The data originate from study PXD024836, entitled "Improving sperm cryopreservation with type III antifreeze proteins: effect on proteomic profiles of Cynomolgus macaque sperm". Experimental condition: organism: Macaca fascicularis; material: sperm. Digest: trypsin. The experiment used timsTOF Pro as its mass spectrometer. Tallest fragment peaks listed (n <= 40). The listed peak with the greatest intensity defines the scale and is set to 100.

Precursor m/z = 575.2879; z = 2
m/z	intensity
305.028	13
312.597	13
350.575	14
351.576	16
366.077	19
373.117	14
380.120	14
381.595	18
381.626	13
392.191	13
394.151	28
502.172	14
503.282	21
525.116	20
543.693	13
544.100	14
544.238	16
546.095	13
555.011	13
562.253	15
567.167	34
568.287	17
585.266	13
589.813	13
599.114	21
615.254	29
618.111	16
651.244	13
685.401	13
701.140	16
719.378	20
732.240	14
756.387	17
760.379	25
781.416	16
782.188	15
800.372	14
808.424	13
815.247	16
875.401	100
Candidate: FIELEQEKN
Assignment confidence: 0.30
Labelled peaks: 503.282 (b4), 760.379 (b6)